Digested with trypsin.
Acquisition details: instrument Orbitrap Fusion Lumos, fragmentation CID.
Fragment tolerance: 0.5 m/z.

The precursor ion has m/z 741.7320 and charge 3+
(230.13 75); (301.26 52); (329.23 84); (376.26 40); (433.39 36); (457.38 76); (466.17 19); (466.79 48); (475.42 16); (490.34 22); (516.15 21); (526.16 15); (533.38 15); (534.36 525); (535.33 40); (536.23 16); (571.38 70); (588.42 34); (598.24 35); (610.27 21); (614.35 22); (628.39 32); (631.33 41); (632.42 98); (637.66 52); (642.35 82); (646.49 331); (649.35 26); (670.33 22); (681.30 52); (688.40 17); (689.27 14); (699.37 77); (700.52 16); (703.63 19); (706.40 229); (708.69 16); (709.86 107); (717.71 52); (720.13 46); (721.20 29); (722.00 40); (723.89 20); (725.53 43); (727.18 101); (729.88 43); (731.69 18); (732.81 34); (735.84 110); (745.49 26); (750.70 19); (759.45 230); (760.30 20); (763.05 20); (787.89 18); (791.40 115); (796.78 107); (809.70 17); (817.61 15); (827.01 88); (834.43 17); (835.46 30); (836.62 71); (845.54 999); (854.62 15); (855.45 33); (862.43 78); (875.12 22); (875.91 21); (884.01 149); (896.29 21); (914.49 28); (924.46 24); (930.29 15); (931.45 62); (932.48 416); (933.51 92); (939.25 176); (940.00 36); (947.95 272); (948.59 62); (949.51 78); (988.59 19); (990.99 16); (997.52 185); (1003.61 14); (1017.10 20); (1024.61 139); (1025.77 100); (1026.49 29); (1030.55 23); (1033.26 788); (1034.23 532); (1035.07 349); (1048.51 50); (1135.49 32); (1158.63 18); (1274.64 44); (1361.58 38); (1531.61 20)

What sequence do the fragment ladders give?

The precursor at m/z 741.7320, charge 3+, has a neutral mass of 2222.174 Da.

y series, read from the C-terminus, beginning at water plus a proton (19.018):
y1 376.26: +357.24 = K(+229.16)
y2 433.39: +57.13 = G
y3 534.36: +100.97 = T
y4 649.35: +114.99 = D
y5 706.40: +57.05 = G
y6 835.46: +129.06 = E
y7 932.48: +97.02 = P
y(n) 1274.64: +342.16 = possibly R + W
y(n) 1361.58: +86.94 = S
Intact peptide (MH+) less the final y ion: 861.60 = a gap (residues unknown)

The b ladder begins at 1.007 (a proton) and is read from the N-terminus:
b1 329.23: +328.22 = V with the terminal +229.16
b2 457.38: +128.15 = Q
b3 571.38: +114.00 = N
b4 642.35: +70.97 = A
b5 699.37: +57.02 = G
b6 862.43: +163.06 = Y
b7 949.51: +87.08 = S
b8 1048.51: +99.00 = V
b9 1135.49: +86.98 = S

The complement of y 932.48 lies 156.22 from b 1135.49: R

Peptide matched to the spectrum: (tmt)-VQNAGYSVSRPEGDTGK(tmt), computed mass 2222.170 Da.

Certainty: 99%
Peak labels: 845.54 -> b14^2; 534.36 -> y3; 932.48 -> y7; 646.49 -> b10^2; 947.95 -> y16^2; 759.45 -> b12^2; 706.40 -> y5; 939.25 -> y16-H2O^2; 884.01 -> y15^2; 791.40 -> y13^2; 735.84 -> p-H2O^3; 632.42 -> y16^3 or y4-NH3; 933.51 -> y7+i; 827.01 -> y14^2; 329.23 -> b1; 642.35 -> b4; 862.43 -> b6; 949.51 -> b7; 699.37 -> b5; 457.38 -> b2; 571.38 -> b3; 931.45 -> b7-H2O; 301.26 -> a1; 1048.51 -> b8; 466.79 -> y7^2; 1274.64 -> y10; 631.33 -> y4-H2O; 535.33 -> y3+i; 376.26 -> y1; 1361.58 -> y11; 433.39 -> y2; 588.42 -> y9^2; 1135.49 -> b9; 835.46 -> y6; 914.49 -> y7-H2O; 649.35 -> y4; 924.46 -> b16^2; 1030.55 -> b8-H2O; 614.35 -> a4; 700.52 -> b5+i